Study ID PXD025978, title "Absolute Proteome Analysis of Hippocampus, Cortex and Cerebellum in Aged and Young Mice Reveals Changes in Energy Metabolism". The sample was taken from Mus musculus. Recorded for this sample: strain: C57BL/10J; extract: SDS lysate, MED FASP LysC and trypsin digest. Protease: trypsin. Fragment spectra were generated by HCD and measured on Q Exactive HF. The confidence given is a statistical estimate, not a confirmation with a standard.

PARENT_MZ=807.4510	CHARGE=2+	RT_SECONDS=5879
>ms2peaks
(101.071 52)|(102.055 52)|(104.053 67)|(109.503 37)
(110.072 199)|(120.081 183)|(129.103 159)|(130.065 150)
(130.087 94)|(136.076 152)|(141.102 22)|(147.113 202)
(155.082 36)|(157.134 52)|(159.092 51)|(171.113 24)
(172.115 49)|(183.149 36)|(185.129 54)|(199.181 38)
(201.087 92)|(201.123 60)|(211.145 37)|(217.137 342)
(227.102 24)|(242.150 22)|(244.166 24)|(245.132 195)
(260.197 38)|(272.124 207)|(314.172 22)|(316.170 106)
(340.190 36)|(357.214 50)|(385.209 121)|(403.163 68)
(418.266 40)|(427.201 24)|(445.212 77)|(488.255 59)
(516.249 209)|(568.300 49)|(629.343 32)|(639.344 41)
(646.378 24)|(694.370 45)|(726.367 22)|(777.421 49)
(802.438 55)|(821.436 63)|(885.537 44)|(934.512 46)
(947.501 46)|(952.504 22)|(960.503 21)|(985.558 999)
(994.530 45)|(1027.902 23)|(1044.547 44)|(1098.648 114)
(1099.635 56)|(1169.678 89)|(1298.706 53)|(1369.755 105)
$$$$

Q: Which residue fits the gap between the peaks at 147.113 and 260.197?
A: The gap is 113.084, which matches leucine or isoleucine (L/I), residue mass 113.084.

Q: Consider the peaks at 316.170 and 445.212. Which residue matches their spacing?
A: The gap comes to 129.042. The residue that fits is glutamate (E), residue mass 129.043.

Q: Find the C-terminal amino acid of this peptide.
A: Lysine, written K.

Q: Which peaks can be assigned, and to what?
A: 102.055 = immonium E, 104.053 = immonium M, 129.103 = y1-H2O+, 130.087 = y1-NH3+, 147.113 = y1+, 157.134 = internal-IA-CO, 183.149 = internal-IP-CO, 185.129 = internal-IA, 201.087 = internal-AE, 201.123 = internal-SI, 211.145 = internal-IP, 217.137 = a2+, 227.102 = internal-PE, 245.132 = b2+, 260.197 = y2+, 272.124 = internal-AEA, 314.172 = internal-IAE, 316.170 = b3+, 340.190 = internal-IPE, 385.209 = internal-IAEA, 418.266 = y4+, 427.201 = b4-H2O+, 445.212 = b4+, 488.255 = a5+, 516.249 = b5+, 568.300 = internal-PELK(+100.02), 646.378 = y5+, 726.367 = internal-PELK(+100.02)AS, 985.558 = y8+, 1098.648 = y9+, 1169.678 = y10+, 1369.755 = y12+

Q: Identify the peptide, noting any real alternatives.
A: MIAEAIPELK(+100.02)ASIK, 90%

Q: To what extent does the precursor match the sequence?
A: The calculated value is m/z 807.4446, and the resulting error is +8.0 ppm.

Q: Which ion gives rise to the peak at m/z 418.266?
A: m/z 418.266 is due to y4+, that is, the last 4 residues (ASIK), charge 1+.

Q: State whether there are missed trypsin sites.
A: No, none.

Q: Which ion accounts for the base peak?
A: m/z 985.558 is due to y8+, that is, the last 8 residues (PELKASIK), charge 1+.